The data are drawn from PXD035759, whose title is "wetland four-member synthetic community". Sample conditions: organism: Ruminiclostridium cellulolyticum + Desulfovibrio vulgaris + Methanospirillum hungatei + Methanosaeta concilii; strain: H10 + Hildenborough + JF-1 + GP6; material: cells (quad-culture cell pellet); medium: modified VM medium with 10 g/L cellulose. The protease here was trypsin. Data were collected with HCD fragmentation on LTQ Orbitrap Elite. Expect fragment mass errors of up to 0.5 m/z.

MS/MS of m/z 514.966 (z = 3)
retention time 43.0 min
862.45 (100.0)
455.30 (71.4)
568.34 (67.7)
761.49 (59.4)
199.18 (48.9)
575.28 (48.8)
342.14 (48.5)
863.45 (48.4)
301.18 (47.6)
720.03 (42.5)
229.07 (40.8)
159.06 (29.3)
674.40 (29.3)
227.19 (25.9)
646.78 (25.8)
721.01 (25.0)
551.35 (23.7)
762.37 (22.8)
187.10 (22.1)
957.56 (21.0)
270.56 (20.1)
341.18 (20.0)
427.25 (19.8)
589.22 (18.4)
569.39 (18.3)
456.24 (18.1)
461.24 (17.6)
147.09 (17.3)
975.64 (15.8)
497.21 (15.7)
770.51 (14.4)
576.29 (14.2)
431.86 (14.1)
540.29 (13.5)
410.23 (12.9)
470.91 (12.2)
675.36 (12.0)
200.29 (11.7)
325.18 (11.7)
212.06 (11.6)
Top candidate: IINNILTSVNNISK, high, 99%
Modifications: none
Molecular formula: C67H119N19O22
Bond coverage: 10 of 13
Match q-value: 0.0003
Source protein: Methyl-accepting chemotaxis sensory transducer (Ccel_2886, B8I880)
Residues: 313-326
Taxon: Ruminiclostridium cellulolyticum
Neutral mass: 1541.876 Da
Stretches of unproven order: N11-S13
Fragment matches: 147.09 [y1+]; 461.24 [y4+]; 575.28 [y5+]; 674.40 [y6+]; 761.49 [y7+]; 862.45 [y8+]; 431.86 [y8++]; 975.64 [y9+]; 227.19 [b2+]; 341.18 [b3+]; 455.30 [b4+]; 568.34 [b5+]; 957.56 [y9-H2O+]; 551.35 [b5-NH3+]; 199.18 [a2+]; 427.25 [a4+]; 456.24 [b4+ iso1]; 569.39 [b5+ iso1]; 576.29 [y5+ iso1]; 675.36 [y6+ iso1]; 762.37 [y7+ iso1]; 863.45 [y8+ iso1]